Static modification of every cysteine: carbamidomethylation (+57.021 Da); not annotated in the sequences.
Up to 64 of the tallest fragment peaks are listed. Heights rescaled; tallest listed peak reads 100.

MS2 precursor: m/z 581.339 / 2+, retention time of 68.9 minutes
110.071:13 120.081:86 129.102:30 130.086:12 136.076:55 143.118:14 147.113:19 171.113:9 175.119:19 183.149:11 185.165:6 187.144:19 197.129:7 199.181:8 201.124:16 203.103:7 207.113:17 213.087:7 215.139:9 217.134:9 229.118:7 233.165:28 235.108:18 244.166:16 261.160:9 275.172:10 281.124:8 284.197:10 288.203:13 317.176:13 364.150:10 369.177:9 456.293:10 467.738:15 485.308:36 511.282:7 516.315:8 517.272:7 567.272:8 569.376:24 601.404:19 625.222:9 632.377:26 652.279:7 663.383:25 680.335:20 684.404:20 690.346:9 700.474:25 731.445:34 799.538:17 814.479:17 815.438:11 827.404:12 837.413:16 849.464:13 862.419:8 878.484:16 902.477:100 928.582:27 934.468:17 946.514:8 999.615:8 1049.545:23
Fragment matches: 147.113 = y1 +K, 275.172 = y3 +GA, 485.308 = y5 +PL, 632.377 = y6 +F, 731.445 = y7 +V, 878.484 = y8 +M(+15.99), 171.113 = b2 +LG, 284.197 = b3 +L, 129.102 = y1-H2O, 130.086 = y1-NH3, 201.124 = y2-NH3, 814.479 = y8-CH4SO, 143.118 = a2, 120.081 = imm. F
Peptide matches:
#1 LGLM(+15.99)VFPLGAK - 0.99
Chemical formula: C55H92N12O13S | Monoisotopic mass: 1160.6628 Da | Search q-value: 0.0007

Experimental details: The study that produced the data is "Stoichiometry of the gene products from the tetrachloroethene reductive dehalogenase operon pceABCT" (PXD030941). The enzyme used for digestion was trypsin. The instrument in this experiment was Orbitrap Exploris 480.